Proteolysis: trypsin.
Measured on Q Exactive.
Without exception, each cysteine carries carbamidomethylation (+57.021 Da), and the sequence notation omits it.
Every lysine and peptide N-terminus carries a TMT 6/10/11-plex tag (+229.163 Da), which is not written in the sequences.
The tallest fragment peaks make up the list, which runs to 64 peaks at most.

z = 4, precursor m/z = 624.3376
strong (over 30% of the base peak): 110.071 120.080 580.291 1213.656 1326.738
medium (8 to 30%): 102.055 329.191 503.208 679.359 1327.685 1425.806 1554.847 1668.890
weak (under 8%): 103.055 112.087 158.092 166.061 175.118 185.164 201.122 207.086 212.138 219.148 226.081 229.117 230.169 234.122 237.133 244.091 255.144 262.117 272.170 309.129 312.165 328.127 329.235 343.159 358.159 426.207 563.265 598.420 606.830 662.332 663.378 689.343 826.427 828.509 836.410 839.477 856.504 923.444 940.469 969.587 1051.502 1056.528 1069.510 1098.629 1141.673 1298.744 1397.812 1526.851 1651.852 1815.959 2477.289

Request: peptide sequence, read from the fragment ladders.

The precursor sits at m/z 624.3376 with charge 4+, so the neutral mass is 2493.321 Da.

Reading from the C-terminal end, the y series starts at water plus a proton (19.018):
y1 175.118: +156.100 = R
y2 272.170: +97.052 = P
y3 329.191: +57.021 = G
y5 580.291: +251.100 = a gap that fits H + N (order open)
y6 679.359: +99.068 = V
y7 826.427: +147.068 = F
y8 940.469: +114.042 = N
y9 1069.510: +129.041 = E
MH+ - last y ion: 1424.82 = an open gap

The b ions, taken from the N-terminus, build up from a proton (1.007):
b1 329.235: +328.228 = V with the terminal +229.16
b3 598.420: +269.185 = a gap that fits L/I + R (order open)
b5 856.504: +258.084 = a gap consistent with E + E
b6 969.587: +113.083 = L/I
b7 1098.629: +129.042 = E
b8 1213.656: +115.027 = D
b9 1326.738: +113.082 = L/I
b10 1425.806: +99.068 = V
b11 1554.847: +129.041 = E
b12 1668.890: +114.043 = N
b13 1815.959: +147.069 = F

The steps fix V{269.185}{258.084}LEDLVENFV{251.100}GPR, where a mass stands for residues that they leave open. L = Leu or Ile.

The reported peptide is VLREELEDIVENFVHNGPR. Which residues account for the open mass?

The gap of 269.185 is LR, calculated 269.185.
The gap of 258.084 is EE, calculated 258.085.
The gap of 251.100 is HN, calculated 251.102.
Calculated mass 2493.318 Da; observed 2493.321 Da.

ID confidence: firm, 99%
Interpreted peaks:
- 175.118: y1
- 272.170: y2
- 329.191: y3
- 580.291: y5
- 679.359: y6
- 826.427: y7
- 940.469: y8
- 1069.510: y9
- 329.235: b1
- 598.420: b3
- 856.504: b5
- 969.587: b6
- 1098.629: b7
- 1213.656: b8
- 1326.738: b9
- 1425.806: b10
- 1554.847: b11
- 1668.890: b12
- 1815.959: b13
- 158.092: y1-NH3
- 255.144: y2-NH3
- 312.165: y3-NH3
- 426.207: y4-NH3
- 563.265: y5-NH3
- 662.332: y6-NH3
- 923.444: y8-NH3
- 1051.502: y9-H2O
- 839.477: b5-NH3
- 1651.852: b12-NH3
- 828.509: a5
- 1298.744: a9
- 1397.812: a10
- 1526.851: a11
- 201.122: internal-DI-CO
- 226.081: internal-EN-H2O
- 229.117: internal-DI
- 234.122: internal-NF-CO
- 237.133: internal-VH
- 244.091: internal-EN
- 262.117: internal-NF
- 309.129: internal-HNG
- 343.159: internal-VEN
- 358.159: internal-LED
- 102.055: Imm-E
- 110.071: Imm-H
- 112.087: Imm-R-NH3
- 120.080: Imm-F
- 230.169: tag ion